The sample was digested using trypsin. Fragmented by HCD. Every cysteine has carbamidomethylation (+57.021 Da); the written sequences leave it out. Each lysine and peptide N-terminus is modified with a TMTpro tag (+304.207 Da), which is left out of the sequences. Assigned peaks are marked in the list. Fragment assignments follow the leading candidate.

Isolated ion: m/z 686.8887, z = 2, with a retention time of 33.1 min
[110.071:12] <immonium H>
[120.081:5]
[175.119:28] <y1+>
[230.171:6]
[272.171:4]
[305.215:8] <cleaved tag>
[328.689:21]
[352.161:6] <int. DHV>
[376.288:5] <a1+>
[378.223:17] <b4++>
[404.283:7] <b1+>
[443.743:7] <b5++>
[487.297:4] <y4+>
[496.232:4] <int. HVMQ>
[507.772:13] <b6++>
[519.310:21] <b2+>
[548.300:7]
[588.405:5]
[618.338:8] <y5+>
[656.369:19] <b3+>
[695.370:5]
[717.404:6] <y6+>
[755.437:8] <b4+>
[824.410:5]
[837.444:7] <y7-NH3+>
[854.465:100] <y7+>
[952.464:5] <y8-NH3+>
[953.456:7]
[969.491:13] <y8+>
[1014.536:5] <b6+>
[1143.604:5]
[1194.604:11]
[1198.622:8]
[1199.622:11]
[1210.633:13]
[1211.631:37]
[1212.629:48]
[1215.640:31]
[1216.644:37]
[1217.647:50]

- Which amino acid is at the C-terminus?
  Arginine, written R.

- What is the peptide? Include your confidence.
    VDHVMQLAR - 99%

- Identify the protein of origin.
  ATP-binding cassette sub-family B member 10, mitochondrial (ABCB10, Q9NRK6), residues 381 to 389.

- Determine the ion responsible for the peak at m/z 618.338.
  It is y5+ at m/z 618.338: the last 5 residues (MQLAR), charge 1+.

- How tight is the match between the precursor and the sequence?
  A theoretical m/z of 686.8881 puts the error at +0.8 ppm.